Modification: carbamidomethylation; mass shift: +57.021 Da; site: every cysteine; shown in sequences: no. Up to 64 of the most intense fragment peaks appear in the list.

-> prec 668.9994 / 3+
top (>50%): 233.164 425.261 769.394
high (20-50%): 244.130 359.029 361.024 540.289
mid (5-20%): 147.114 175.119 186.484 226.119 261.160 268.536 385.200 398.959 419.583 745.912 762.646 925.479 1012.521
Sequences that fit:
  FIDKVCTESGVTQDHIR	90%
Modified residues: only the fixed ones
Formula: C85H137N25O29S
Precursor mass error: +1.4 ppm
Explained intensity: 70%
Measured neutral mass: 2003.976 Da
What each peak is:
175.119	y1
425.261	y3
540.289	y4
769.394	y6
385.200	y6 2+
925.479	y8
1012.521	y9
261.160	b2
244.130	b4-NH3 2+
233.164	a2

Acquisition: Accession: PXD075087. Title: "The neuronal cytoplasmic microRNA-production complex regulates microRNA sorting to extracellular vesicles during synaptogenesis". Species of origin: Rattus norvegicus. Rat primary neurons lysed at 7DIV, immunoprecipitated with anti-TRBP antibody on protein G beads, on-bead trypsin digestion, C18 cleanup, nanoLC on Q Exactive Plus (140 min gradient, top10 DDA). Recorded for this sample: material: primary embryonic neurons; time: 7 days in vitro; treatment: TRBP antibody immunoprecipitation. The sample was digested using trypsin. Instrument of acquisition: Q Exactive Plus.